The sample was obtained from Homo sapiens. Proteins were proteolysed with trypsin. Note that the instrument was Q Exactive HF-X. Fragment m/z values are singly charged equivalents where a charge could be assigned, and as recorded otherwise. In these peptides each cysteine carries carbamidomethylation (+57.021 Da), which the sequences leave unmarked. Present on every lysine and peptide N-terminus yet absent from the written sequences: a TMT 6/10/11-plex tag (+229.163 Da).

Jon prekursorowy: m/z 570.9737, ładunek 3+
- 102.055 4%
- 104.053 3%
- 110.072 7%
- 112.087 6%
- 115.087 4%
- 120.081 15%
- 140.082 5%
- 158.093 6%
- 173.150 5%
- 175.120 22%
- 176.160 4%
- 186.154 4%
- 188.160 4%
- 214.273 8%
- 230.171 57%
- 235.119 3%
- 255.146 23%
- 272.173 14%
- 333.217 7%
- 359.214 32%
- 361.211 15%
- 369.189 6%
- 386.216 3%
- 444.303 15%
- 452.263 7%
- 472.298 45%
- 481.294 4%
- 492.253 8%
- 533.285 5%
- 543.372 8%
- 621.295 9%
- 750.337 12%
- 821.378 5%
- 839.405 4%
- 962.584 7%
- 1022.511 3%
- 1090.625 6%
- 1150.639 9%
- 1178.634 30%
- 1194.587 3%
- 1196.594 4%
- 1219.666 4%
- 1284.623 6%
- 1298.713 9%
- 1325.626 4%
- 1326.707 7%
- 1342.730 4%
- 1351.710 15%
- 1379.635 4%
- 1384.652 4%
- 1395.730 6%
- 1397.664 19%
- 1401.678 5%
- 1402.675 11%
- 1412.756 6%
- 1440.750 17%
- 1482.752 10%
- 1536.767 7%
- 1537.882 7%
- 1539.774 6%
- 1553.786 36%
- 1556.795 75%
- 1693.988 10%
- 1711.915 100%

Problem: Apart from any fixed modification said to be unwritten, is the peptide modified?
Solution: None to report.

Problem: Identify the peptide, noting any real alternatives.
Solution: MMEEAKFNPR [99%]

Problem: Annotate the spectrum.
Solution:
* 230.171 = intact tag
* 1178.634 = b6
* 255.146 = y2-NH3
* 175.120 = y1
* 120.081 = Imm-F
* 361.211 = b1
* 272.173 = y2
* 750.337 = b4
* 1150.639 = a6
* 621.295 = b3
* 492.253 = b2
* 333.217 = a1
* 369.189 = y3-NH3
* 1090.625 = y7
* 158.093 = y1-NH3
* 112.087 = Imm-R-NH3
* 533.285 = y4
* 821.378 = b5
* 481.294 = y6++
* 1219.666 = y8
* 102.055 = Imm-E
* 386.216 = y3
* 104.053 = Imm-M

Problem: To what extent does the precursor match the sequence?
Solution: Theory gives m/z 570.9739; the error is then -0.4 ppm.

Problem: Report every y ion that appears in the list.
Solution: y1, y2, y3, y4, y6, y7 and y8.